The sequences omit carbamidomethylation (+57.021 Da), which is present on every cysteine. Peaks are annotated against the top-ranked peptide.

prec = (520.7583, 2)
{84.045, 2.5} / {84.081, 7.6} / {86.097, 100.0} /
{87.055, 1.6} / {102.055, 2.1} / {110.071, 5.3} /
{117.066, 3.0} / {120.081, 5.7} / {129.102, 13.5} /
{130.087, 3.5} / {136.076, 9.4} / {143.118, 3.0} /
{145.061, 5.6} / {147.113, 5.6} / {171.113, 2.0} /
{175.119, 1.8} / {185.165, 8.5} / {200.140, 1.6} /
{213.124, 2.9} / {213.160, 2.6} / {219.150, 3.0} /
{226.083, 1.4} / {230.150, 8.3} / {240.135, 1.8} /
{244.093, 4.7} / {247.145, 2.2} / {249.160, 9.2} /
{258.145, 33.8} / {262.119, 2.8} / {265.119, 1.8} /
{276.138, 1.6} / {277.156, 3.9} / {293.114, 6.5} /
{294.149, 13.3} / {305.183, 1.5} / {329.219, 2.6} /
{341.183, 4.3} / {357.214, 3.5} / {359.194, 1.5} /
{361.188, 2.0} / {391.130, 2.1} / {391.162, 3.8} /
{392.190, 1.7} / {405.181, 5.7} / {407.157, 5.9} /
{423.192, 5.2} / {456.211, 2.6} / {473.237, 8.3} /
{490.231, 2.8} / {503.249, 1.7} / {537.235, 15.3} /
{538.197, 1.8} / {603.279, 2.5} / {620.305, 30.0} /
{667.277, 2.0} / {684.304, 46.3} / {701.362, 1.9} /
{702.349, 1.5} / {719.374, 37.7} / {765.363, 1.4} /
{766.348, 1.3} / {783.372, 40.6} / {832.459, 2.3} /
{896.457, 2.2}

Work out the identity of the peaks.
84.045: imm. E-H2O
84.081: imm. K-NH3
86.097: imm. L/I
87.055: imm. N
102.055: imm. E
117.066: a2
120.081: imm. F
129.102: y1-H2O
130.087: y1-NH3
143.118: int GI-CO
145.061: b2
147.113: y1
171.113: int GI
185.165: int IV-CO
213.160: int IV
219.150: int VF-CO
226.083: int NE-H2O
230.150: a3
240.135: b3-H2O
244.093: int NE
247.145: int VF
258.145: b3
262.119: int FN
276.138: y2-H2O
294.149: y2
329.219: a4
357.214: b4
359.194: y3-CH4SO
361.188: int VFN
391.130: int NEM(ox)
391.162: int FNE
392.190: y6^2+
405.181: y3-H2O
423.192: y3
473.237: y4-CH4SO
490.231: int VFNE
537.235: y4
538.197: int FNEM(ox)
620.305: y5-CH4SO
667.277: y5-NH3
684.304: y5
719.374: y6-CH4SO
765.363: y6-H2O
766.348: y6-NH3
783.372: y6
832.459: y7-CH4SO
896.457: y7

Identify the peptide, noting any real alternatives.
SGIVFNEM(ox)K (confidence 0.99)

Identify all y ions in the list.
y1, y2, y3, y4, y5, y6 and y7.

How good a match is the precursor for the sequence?
theoretical_mz=520.7577; error=+1.2 ppm.

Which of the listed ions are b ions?
b2, b3 and b4.

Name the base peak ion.
The identity of the m/z 86.097 peak is imm. L/I: the immonium ion of leucine or isoleucine.